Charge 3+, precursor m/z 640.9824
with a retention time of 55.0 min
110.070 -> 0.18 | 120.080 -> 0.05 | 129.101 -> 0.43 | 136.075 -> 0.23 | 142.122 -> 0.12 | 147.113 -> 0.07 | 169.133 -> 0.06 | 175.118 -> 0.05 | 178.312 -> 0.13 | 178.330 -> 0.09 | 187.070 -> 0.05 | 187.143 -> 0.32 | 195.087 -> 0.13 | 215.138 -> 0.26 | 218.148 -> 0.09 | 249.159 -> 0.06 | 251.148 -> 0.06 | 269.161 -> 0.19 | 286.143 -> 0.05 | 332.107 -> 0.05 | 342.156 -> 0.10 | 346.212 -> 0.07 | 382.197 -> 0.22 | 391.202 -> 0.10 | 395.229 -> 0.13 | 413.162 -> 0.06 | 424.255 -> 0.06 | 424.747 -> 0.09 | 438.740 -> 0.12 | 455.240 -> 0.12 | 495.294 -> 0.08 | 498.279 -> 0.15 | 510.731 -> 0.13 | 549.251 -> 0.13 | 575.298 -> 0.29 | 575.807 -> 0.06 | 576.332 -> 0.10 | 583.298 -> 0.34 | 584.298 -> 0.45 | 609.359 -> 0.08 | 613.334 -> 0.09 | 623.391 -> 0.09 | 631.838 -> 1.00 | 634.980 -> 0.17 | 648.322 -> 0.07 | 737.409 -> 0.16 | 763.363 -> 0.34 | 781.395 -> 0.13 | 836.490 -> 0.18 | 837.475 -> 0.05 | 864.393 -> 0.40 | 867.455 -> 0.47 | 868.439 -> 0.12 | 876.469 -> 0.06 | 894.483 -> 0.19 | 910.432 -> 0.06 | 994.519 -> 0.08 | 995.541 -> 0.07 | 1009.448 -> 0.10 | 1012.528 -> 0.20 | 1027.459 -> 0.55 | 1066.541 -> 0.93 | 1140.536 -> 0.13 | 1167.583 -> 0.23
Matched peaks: 147.113: y1, 218.148: y2, 549.251: y5, 648.322: y6, 864.393: y8, 1027.459: y9, 1140.536: y10, 195.087: b2, 342.156: b3, 455.240: b4, 583.298: b5, 781.395: b7, 391.202: b7^2, 894.483: b8, 129.101: y1-18, 1009.448: y9-18, 382.197: b7-18^2, 876.469: b8-18, 438.740: b8-18^2, 634.980: prec-18^3, 332.107: SED internal, 110.070: imm(H), 120.080: imm(F), 136.075: imm(Y)
Proposed peptide: GHFIQPTIYTDVSEDAK
ID confidence: 99%
Runners-up: nothing close
Modifications: none
Molecular formula: C86H129N21O29
Calculated monoisotopic mass: 1919.9265 Da
Precursor mass error: -0.6 ppm
Matched intensity: 36%
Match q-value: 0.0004

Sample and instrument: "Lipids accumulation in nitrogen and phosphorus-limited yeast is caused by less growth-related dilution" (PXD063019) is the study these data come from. The study covers Yarrowia lipolytica and Rhodotorula toruloides. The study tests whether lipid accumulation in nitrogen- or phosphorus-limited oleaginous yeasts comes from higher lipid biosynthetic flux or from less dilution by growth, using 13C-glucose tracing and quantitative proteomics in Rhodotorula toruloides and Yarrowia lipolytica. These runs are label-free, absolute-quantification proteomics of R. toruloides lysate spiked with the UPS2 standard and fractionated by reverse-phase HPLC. Experimental condition: strain: IFO0880; material: cells; method: label-free data-dependent acquisition, Orbitrap Fusion Lumos. The digesting enzyme was trypsin. Note that fragmentation was by HCD.